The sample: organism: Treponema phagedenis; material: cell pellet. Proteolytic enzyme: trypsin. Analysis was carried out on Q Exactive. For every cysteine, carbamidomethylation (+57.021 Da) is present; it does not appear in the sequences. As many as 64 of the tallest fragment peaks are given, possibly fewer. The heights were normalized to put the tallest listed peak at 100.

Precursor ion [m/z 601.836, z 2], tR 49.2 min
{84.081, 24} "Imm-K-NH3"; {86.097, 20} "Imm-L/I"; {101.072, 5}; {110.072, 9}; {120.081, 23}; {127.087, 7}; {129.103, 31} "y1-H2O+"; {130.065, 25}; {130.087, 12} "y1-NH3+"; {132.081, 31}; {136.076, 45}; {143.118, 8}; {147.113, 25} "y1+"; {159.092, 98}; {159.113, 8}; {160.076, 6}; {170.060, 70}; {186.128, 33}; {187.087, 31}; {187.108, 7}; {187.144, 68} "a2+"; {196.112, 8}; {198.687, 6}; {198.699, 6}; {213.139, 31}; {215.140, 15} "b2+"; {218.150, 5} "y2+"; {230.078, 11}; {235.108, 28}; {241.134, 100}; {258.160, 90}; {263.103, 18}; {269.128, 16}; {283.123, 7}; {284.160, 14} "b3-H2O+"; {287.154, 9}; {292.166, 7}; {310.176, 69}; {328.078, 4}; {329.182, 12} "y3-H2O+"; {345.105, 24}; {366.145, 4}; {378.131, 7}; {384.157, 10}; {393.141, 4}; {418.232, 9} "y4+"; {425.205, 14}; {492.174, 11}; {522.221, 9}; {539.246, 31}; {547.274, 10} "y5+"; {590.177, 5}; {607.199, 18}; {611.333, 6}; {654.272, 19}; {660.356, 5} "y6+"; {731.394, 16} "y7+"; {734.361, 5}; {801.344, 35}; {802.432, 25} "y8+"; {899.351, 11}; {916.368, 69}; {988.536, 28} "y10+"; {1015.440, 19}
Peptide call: TLSVAAIEAEAK 0.99
PTMs: none
Molecular formula: C52H91N13O19
Monoisotopic mass: 1201.6554 Da
Share of listed intensity explained: 22%
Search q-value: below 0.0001
From protein: Uncharacterized protein (FUT82_11700, A0A0B7GUJ0)
Location: 115-126
Precursor neutral mass: 1201.657 Da
Residues whose order the peaks leave open: T1-L2, S3-V4, A9-E10
Probably co-isolated: WVDFDNDYK, 2+, precursor 601.26. Ions: y2+ = 310.176, y3+ = 425.205, y4+ = 539.246, y5+ = 654.272, y6+ = 801.344, y7+ = 916.368, y8+ = 1015.440